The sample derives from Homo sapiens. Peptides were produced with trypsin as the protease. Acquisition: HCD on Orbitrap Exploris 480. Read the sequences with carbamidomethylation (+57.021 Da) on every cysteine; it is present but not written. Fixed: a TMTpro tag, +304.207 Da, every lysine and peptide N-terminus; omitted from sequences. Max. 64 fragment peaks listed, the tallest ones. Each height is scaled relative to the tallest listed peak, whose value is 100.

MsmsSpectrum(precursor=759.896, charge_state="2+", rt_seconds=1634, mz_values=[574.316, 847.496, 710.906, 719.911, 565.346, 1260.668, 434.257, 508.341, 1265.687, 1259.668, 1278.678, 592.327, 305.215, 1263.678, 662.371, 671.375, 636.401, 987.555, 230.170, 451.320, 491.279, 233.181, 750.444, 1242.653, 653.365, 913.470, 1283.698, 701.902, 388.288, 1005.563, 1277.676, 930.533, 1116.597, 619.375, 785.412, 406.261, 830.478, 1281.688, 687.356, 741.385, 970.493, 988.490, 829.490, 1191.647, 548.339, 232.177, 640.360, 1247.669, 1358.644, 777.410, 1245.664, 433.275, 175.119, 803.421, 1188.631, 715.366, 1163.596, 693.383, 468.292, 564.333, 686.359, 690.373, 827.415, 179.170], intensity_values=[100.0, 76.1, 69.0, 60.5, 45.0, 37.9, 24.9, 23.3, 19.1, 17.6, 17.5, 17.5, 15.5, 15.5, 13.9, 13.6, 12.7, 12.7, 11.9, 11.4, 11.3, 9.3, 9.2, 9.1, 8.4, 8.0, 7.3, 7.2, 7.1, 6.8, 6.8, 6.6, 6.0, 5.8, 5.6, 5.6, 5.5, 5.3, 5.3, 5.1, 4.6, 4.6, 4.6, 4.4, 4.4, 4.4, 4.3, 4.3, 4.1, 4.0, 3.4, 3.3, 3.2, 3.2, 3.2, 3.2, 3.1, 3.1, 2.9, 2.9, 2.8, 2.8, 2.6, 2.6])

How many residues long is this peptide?
The peptide is 8 residues long.

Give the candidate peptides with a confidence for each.
EGT[Phospho]PNQGK (prob. 99%)

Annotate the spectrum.
451.320 is y1, 508.341 is y2, 636.401 is y3, 750.444 is y4, 847.496 is y5, 434.257 is b1, 491.279 is b2, 619.375 is y3-NH3, 830.478 is y5-NH3, 930.533 is y6-H3PO4, 987.555 is y7-H3PO4, 574.316 is b3-H3PO4, 671.375 is b4-H3PO4, 785.412 is b5-H3PO4, 913.470 is b6-H3PO4, 970.493 is b7-H3PO4, 406.261 is a1, 710.906 is precursor-H3PO4++, 305.215 is intact tag

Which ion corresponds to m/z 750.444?
The ion at m/z 750.444 is y4, corresponding to the last 4 residues (NQGK), charge 1+.